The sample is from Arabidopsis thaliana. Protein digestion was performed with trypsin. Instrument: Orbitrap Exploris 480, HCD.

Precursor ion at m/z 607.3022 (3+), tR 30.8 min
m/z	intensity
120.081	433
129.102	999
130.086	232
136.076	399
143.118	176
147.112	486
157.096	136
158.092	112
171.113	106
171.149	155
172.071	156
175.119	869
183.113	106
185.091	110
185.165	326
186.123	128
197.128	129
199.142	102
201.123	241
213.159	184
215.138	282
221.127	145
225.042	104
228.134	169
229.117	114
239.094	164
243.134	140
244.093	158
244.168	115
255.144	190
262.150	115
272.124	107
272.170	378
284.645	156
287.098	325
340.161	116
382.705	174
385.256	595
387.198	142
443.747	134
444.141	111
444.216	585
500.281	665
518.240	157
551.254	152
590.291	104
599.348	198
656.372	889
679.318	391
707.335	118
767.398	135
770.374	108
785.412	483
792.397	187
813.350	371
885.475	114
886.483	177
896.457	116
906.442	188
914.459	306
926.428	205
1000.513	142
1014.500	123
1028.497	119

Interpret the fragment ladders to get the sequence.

The precursor at m/z 607.3022 with charge 3+ has a neutral mass of 1818.885 Da.

The y ladder begins at 19.018 (water plus a proton) and is read from the C-terminus:
y1 175.119: +156.101 = R
y2 272.170: +97.051 = P
y3 385.256: +113.086 = L/I
y4 500.281: +115.025 = D
y5 599.348: +99.067 = V
y6 656.372: +57.024 = G
y7 785.412: +129.040 = E
y8 914.459: +129.047 = E
y9 1028.497: +114.038 = N
MH+ - last y ion: 791.40 = unidentified residues

b ions: N-terminus first, starting mass one proton (1.007):
b2 185.091: +184.084 = a gap that fits P + S (order open)
b 551.254: +366.163 = unidentified residues
b 679.318: +128.064 = Q
b 792.397: +113.079 = L/I
b 906.442: +114.045 = N

Sequence with mass gaps: {184.084}{366.163}QLNEEGVDLPR. Each L may be isoleucine.

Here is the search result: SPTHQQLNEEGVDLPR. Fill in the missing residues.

Gap 184.084 -> SP (184.085)
Gap 366.163 -> THQ (366.165)
Total: 1818.886 Da calculated, 1818.885 Da from the precursor.

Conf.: high
What each peak is:
ion	m/z
y(1)	175.119
y(2)	272.170
y(3)	385.256
y(4)	500.281
y(5)	599.348
y(6)	656.372
y(7)	785.412
y(8)	914.459
y(9)	1028.497
b(2)	185.091
b(5)	551.254
b(6)	679.318
b(6)++	340.161
b(7)	792.397
b(8)	906.442
b(9)++	518.240
y(1)-NH3	158.092
y(2)-NH3	255.144
y(7)-H2O	767.398
a(2)	157.096
int(DL-CO)	201.123
int(LN)	228.134
int(DL)	229.117
int(NE)	244.093
int(GVD)	272.124